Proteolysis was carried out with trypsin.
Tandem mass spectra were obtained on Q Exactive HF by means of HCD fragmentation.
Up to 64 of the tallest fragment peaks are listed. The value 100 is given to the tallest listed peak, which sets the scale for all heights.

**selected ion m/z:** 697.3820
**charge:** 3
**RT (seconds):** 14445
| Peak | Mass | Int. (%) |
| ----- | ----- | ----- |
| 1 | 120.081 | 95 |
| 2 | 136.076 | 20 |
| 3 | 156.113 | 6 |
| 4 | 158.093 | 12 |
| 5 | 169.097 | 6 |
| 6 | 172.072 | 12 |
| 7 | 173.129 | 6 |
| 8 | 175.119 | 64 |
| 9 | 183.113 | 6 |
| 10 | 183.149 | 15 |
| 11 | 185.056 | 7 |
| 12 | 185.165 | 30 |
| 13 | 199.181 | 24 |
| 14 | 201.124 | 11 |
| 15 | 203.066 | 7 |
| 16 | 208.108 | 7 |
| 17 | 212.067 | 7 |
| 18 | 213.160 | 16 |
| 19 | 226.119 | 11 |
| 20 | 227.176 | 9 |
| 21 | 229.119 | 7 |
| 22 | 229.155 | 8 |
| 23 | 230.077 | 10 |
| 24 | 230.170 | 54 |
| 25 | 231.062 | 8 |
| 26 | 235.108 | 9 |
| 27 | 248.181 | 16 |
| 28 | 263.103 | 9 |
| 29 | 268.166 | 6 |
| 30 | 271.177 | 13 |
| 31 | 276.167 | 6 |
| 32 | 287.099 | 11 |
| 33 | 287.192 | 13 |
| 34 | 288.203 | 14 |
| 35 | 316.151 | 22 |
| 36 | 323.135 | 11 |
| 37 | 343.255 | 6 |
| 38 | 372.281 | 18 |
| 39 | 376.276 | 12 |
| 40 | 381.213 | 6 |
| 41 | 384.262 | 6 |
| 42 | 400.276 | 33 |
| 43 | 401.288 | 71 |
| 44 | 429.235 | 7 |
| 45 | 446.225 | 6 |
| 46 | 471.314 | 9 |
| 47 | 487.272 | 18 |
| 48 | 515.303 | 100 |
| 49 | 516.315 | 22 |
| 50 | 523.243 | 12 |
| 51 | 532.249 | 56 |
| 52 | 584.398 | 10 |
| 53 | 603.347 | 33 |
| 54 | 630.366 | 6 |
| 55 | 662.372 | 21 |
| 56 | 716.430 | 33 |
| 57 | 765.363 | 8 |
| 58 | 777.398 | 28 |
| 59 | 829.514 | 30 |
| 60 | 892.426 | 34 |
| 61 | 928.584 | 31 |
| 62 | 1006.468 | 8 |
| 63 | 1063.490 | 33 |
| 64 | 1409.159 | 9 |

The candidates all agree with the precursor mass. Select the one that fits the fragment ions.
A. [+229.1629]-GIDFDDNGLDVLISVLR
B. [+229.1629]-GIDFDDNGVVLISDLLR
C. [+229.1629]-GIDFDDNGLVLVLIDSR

It is B, [+229.1629]-GIDFDDNGVVLISDLLR.

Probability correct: 99%
Peaks accounted for: y1 = 175.12, y2 = 288.20, y3 = 401.29, y4 = 516.32, y5 = 603.35, y6 = 716.43, y7 = 829.51, y8 = 928.58, b1 = 287.19, b2 = 400.28, b3 = 515.30, b4 = 662.37, b5 = 777.40, b6 = 892.43, b7 = 1006.47, b8 = 1063.49, y1-NH3 = 158.09, y2-NH3 = 271.18, y3-NH3 = 384.26, a2 = 372.28, int(NG) = 172.07, int(IS-CO) = 173.13, int(IS-H2O) = 183.11, int(SD-H2O) = 185.06, int(VL-CO) = 185.17, int(LI-CO) = 199.18, int(IS) = 201.12, int(SD) = 203.07, int(VL) = 213.16, int(LI) = 227.18, int(ID) = 229.12, int(DN) = 230.08, int(DD) = 231.06, int(DF-CO) = 235.11, int(DF) = 263.10, int(DNG) = 287.10, int(ISD) = 316.15, int(LISD) = 429.24, imm F = 120.08, intact tag = 230.17